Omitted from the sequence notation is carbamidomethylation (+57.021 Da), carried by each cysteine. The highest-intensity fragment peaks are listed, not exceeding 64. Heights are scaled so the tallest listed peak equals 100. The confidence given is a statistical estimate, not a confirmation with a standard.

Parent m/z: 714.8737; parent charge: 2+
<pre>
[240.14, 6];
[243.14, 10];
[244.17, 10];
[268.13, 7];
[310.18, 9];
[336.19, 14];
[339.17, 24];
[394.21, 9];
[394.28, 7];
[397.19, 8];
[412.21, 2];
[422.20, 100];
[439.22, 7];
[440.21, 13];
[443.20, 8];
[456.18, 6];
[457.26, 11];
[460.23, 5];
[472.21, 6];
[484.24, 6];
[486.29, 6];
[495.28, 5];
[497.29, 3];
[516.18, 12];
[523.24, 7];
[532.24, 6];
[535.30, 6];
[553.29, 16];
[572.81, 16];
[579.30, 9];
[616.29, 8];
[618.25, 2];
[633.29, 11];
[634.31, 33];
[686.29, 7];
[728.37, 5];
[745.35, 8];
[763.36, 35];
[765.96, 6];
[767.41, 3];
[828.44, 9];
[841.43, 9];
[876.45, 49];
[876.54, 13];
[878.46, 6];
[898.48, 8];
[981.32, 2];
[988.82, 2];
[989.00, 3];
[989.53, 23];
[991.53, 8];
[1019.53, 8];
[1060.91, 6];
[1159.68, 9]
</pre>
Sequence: [-17.0265]-QGVATLLETTGMPK, probability 90%
Mods: cyclisation to pyroglutamate on the N-terminus
Chemical formula: C62H105N15O21S
Theoretical neutral mass: 1427.7330 Da
Error: -0.1 ppm
Explained intensity: 55%
Backbone bonds with an ion: 6 of 13
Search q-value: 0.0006
From protein: Uncharacterized protein (CHLRE_10g420700v5, A8ICT4)
Position in protein: 57-70
Order taken from the database: Q1-V3, T9-K14
Peak labels: b3+ (268.13), b4+ (339.17), b5-H2O+ (422.20), b5+ (440.21), y9++ (495.28), b6-H2O+ (535.30), b6+ (553.29), y11-NH3++ (572.81), y6+ (634.31), y7-H2O+ (745.35), y7+ (763.36), y8+ (876.45), b9-H2O+ (878.46), y9+ (989.53)

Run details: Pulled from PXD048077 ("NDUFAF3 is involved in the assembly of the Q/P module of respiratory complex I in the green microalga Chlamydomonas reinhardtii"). Species of origin: Chlamydomonas reinhardtii. Experimental condition: material: purified mitochondria; extract: immunoprecipitation eluate. Proteolytic enzyme: trypsin. Note that the instrument was Q Exactive.